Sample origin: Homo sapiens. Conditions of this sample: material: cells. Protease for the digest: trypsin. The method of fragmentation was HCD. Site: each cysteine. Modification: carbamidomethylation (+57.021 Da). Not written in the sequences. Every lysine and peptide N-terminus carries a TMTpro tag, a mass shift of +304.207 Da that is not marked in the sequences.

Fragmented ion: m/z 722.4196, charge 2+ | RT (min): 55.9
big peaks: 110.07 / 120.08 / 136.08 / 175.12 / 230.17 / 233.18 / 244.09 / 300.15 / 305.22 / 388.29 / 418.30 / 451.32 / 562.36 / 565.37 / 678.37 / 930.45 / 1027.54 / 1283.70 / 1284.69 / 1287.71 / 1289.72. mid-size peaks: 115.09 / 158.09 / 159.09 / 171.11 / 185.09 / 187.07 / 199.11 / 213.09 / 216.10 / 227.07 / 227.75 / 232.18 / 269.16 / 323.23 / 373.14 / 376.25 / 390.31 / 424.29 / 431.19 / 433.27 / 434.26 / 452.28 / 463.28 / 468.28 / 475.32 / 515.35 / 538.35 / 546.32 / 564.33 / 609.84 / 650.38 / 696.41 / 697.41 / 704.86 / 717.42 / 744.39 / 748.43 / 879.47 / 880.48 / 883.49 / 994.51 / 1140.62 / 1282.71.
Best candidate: LGSWMNK
Confidence in the match: 0.99
Modified residues: only the fixed ones; Chemical formula: C53[13C]14H108N12[15N]4O16S; Theoretical neutral mass: 1442.8201 Da; Mass error: +3.1 ppm; Intensity explained: 23%; Protein's organism: Homo sapiens; Observed mass: 1442.825 Da; Order not shown by the fragments: none
Assigned peaks: 159.09: immonium W, 305.22: whole tag, 390.31: a1, 418.30: b1, 451.32: y1, 475.32: b2, 562.36: b3, 565.37: y2, 696.41: y3, 748.43: b4, 879.47: b5